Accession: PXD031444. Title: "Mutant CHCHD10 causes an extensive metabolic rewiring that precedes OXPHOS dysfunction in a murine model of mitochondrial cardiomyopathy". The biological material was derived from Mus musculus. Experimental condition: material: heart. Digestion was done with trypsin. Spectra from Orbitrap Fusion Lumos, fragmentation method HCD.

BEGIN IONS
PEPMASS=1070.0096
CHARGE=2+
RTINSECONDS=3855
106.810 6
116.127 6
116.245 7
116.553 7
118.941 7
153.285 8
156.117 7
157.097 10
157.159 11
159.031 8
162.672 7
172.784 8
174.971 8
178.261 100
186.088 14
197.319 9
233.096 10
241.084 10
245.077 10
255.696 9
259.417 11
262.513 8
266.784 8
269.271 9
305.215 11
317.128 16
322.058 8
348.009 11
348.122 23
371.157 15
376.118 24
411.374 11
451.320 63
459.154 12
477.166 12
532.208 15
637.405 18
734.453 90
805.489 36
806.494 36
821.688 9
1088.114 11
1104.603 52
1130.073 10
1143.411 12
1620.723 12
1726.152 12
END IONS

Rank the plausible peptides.
TMDEMGQEIPSDAPWK[TMTpro]
How sure: 99%

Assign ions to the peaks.
y1 (451.320) | y2 (637.405) | y3 (734.453) | y4 (805.489) | y7 (1104.603) | b2 (233.096) | b3 (348.122) | b4 (477.166) | b4-H2O (459.154) | internal MGQ (317.128) | internal PSDA (371.157) | internal MDE (376.118) | cleaved tag (305.215) | y4 M+1 (806.494)

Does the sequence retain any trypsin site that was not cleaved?
None.

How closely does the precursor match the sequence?
The mass error is +2.9 ppm, as the calculated m/z is 1070.0065.

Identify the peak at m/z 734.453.
You are looking at y3 at m/z 734.453, which corresponds to the last 3 residues (PWK), charge 1+.